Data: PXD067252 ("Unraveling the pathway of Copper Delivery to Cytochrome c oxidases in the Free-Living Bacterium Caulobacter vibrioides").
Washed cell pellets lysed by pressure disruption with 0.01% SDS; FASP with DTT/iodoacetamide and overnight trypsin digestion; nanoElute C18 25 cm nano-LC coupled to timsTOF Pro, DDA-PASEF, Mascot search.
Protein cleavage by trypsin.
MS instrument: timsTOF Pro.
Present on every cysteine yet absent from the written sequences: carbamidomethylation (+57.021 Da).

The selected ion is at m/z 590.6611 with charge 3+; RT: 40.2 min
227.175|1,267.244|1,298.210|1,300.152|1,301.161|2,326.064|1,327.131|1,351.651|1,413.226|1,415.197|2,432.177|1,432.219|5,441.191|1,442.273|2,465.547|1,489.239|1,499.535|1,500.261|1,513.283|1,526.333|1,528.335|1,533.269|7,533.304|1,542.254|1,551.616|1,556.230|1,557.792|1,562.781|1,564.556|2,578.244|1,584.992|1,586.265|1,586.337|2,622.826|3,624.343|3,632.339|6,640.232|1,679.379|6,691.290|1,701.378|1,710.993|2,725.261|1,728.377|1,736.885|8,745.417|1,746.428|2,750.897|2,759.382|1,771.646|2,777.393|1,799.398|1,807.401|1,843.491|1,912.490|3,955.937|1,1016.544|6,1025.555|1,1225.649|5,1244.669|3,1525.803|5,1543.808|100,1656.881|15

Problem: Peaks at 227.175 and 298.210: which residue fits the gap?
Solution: The observed gap, 71.035, agrees with the residue mass of alanine (A), 71.037.

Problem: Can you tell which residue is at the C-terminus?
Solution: Residue: arginine (R).

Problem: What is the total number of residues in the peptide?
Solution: 16 amino acid residues.

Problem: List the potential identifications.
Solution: LIADLLDRDLVTEGAR, confident

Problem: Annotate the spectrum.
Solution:
y4+	432.219
y5+	533.269
y6+	632.339
y7+	745.417
y9+	1016.544
y11+	1244.669
y11++	622.826
y12++	679.379
y13++	736.885
y14+	1543.808
y15+	1656.881
b2+	227.175
b3+	298.210
b5+	526.333
b9+	1025.555
b9++	513.283
y4-NH3+	415.197
y9-NH3++	500.261
y13-NH3++	728.377
y14-H2O+	1525.803
p-NH3+++	584.992
internal IAD	300.152